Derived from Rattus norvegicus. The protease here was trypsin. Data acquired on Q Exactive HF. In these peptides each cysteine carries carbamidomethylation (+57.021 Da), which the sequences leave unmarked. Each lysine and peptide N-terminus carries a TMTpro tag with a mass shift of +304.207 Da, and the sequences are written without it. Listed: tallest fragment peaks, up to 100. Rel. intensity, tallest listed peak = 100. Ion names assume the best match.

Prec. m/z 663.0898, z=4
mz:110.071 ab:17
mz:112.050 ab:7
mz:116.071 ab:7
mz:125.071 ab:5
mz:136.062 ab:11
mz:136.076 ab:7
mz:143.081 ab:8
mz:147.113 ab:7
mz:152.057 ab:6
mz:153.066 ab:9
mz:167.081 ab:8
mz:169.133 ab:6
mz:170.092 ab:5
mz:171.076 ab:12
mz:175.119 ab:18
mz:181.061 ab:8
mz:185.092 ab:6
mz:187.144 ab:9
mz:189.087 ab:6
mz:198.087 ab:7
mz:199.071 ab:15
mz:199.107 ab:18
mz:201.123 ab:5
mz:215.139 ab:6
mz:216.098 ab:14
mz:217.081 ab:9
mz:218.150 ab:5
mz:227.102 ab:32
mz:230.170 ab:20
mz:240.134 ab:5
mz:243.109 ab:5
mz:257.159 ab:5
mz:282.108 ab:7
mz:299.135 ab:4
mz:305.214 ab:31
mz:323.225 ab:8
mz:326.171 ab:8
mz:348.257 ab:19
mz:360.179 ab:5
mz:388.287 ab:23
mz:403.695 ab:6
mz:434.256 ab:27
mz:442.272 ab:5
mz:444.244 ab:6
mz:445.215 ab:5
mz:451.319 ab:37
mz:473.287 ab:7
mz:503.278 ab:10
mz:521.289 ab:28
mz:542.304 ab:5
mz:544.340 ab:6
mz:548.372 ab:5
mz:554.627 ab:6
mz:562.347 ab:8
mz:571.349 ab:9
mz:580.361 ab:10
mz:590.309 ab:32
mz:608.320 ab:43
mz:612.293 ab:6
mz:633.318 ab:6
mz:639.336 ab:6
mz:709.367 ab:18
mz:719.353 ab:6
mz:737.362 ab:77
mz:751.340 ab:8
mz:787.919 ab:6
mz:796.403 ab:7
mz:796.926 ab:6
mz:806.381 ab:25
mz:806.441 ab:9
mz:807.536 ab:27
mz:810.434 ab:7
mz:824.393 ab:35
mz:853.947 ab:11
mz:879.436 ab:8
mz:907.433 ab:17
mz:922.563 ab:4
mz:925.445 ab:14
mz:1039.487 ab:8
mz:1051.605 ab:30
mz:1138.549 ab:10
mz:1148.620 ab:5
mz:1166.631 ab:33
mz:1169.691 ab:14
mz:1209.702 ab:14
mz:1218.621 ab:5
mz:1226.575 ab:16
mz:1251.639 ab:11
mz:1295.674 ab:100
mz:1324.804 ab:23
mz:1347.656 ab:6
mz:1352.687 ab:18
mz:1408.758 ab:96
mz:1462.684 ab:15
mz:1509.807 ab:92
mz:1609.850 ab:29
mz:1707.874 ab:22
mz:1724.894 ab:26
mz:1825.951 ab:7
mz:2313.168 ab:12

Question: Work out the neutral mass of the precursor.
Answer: It comes to 2648.330 Da, via (m/z − 1.00728) × 4.

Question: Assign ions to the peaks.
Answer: 175.12 = y1 +R, 807.54 = y4 +TKV, 922.56 = y5 +D, 1051.61 = y6 +E, 1166.63 = y7 +D, 1295.67 = y8 +E, 1408.76 = y9 +I, 1509.81 = y10 +T, 1724.89 = y12 +NT, 1825.95 = y13 +T, 434.26 = b1 +E, 521.29 = b2 +S, 608.32 = b3 +S, 737.36 = b4 +E, 824.39 = b5 +S, 925.45 = b6 +T, 1039.49 = b7 +N, 257.16 = y2-NH3, 1148.62 = y7-H2O, 639.34 = y8-H2O^2, 796.93 = y11-H2O^2, 1707.87 = y12-NH3, 853.95 = y12-H2O^2, 503.28 = b2-H2O, 590.31 = b3-H2O, 719.35 = b4-H2O, 806.38 = b5-H2O, 907.43 = b6-H2O, 709.37 = a4, 796.40 = a5, 171.08 = int. ST-H2O, 187.14 = int. TI-CO, 189.09 = int. ST, 198.09 = int. TN-H2O, 199.07 = int. SE-H2O, 215.14 = int. TI, 216.10 = int. TN, 217.08 = int. SE, 305.21 = cleaved tag

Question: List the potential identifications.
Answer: ESSESTNTTIEDEDTKVR - 99%